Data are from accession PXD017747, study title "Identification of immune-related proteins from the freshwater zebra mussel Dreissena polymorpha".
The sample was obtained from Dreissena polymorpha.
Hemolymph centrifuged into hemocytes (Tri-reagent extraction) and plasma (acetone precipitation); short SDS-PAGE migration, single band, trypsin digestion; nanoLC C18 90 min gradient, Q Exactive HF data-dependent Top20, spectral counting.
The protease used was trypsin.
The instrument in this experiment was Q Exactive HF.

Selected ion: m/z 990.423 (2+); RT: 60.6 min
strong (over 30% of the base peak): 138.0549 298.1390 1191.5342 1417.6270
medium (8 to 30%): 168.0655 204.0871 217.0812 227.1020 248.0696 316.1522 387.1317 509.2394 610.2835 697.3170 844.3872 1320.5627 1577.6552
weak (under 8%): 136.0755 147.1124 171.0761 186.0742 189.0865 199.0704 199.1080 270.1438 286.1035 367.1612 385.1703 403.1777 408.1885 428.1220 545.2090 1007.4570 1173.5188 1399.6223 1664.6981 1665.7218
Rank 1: N[+0.9840]TVSC[+57.0215]PEPSYFSTTTC[+57.0215]K, almost certain
PTMs: deamidation on N1, carbamidomethylation on C5 and carbamidomethylation on C16 | Molecular formula: C83H126N20O32S2 | Bond coverage: 13 of 16 | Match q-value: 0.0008 | Order not shown by the fragments: N1-T2, P8-S9, T15-C16
Fragment annotation:
* 136.0755 = Imm-Y
* 147.1124 = y1
* 189.0865 = a2
* 199.0704 = b2-H2O
* 199.1080 = internal-PE-CO
* 217.0812 = b2
* 227.1020 = internal-PE
* 248.0696 = internal-SC[+57.0215]
* 298.1390 = b3-H2O
* 316.1522 = b3
* 385.1703 = b4-H2O
* 387.1317 = internal-C[+57.0215]PE
* 403.1777 = b4
* 408.1885 = y3
* 509.2394 = y4
* 545.2090 = b5-H2O
* 610.2835 = y5
* 697.3170 = y6
* 844.3872 = y7
* 1007.4570 = y8
* 1173.5188 = y10-H2O
* 1191.5342 = y10
* 1320.5627 = y11
* 1399.6223 = y12-H2O
* 1417.6270 = y12
* 1577.6552 = y13
* 1664.6981 = y14